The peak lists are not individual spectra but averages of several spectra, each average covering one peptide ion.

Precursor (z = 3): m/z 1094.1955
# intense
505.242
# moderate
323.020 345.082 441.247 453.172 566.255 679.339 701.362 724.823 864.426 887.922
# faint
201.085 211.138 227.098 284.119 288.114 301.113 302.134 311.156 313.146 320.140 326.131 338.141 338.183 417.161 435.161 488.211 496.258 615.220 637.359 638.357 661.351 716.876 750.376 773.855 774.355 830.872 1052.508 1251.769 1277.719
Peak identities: 505.24 = y4; 701.36 = y6; 441.25 = y4-CH4SO; 453.17 = b4; 864.43 = y7; 724.82 = b13 2+; 679.34 = b6; 566.26 = b5; 887.92 = b16 2+; 417.16 = internal-DTAE; 750.38 = b7; 435.16 = b4-H2O; 1052.51 = b19 2+; 302.13 = internal-TAE; 320.14 = b3-H2O; 338.14 = b3; 288.11 = internal-DTA; 201.09 = b2; 637.36 = y6-CH4SO; 774.36 = b14 2+; 488.21 = y4-NH3; 284.12 = internal-TAE-H2O
Suggested sequence: EAHDIIAYSFDQ(+0.98)GVNILDTAEIYPVPM(+15.99)NK [0.60]; else EAHDIIAYSFDQGVN(+0.98)ILDTAEIYPVPM(+15.99)NK [0.30]
These differ only in where the modification sits.

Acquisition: The specimen is from Zea mays. Fragmentation used: CID.